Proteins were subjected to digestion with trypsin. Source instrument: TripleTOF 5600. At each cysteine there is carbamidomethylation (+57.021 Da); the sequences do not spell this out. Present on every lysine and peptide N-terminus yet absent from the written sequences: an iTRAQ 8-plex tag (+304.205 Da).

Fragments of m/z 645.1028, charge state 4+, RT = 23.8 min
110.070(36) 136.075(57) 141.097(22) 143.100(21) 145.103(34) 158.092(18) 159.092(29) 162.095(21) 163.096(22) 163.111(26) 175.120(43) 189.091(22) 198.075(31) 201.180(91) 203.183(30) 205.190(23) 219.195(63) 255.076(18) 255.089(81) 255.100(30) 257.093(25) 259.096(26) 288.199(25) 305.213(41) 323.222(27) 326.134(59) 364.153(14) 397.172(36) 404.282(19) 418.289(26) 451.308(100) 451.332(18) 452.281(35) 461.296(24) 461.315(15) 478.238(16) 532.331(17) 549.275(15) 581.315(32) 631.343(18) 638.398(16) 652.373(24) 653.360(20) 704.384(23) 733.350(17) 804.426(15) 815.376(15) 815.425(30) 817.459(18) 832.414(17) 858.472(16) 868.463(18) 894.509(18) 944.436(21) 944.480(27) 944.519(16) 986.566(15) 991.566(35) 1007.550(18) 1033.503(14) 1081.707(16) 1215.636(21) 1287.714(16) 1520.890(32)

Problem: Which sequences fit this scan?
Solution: FEAYELPKPPMQSK (confidence 99%)

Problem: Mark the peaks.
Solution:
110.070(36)[?] 136.075(57)[Y immonium] 141.097(22)[?] 143.100(21)[?] 145.103(34)[?] 158.092(18)[?] 159.092(29)[?] 162.095(21)[?] 163.096(22)[?] 163.111(26)[?] 175.120(43)[?] 189.091(22)[?] 198.075(31)[?] 201.180(91)[?] 203.183(30)[?] 205.190(23)[?] 219.195(63)[?] 255.076(18)[?] 255.089(81)[?] 255.100(30)[?] 257.093(25)[?] 259.096(26)[?] 288.199(25)[?] 305.213(41)[tag ion] 323.222(27)[?] 326.134(59)[?] 364.153(14)[?] 397.172(36)[?] 404.282(19)[?] 418.289(26)[?] 451.308(100)[?] 451.332(18)[?] 452.281(35)[b1] 461.296(24)[?] 461.315(15)[?] 478.238(16)[?] 532.331(17)[?] 549.275(15)[?] 581.315(32)[b2] 631.343(18)[?] 638.398(16)[?] 652.373(24)[b3] 653.360(20)[?] 704.384(23)[?] 733.350(17)[?] 804.426(15)[?] 815.376(15)[?] 815.425(30)[b4] 817.459(18)[?] 832.414(17)[?] 858.472(16)[?] 868.463(18)[?] 894.509(18)[y5] 944.436(21)[?] 944.480(27)[b5] 944.519(16)[?] 986.566(15)[?] 991.566(35)[y6] 1007.550(18)[?] 1033.503(14)[?] 1081.707(16)[?] 1215.636(21)[?] 1287.714(16)[?] 1520.890(32)[y8]

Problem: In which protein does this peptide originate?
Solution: AP-4 complex subunit epsilon (Ahy_Scaffold1g107287, A0A444WV44), residues 683 to 696.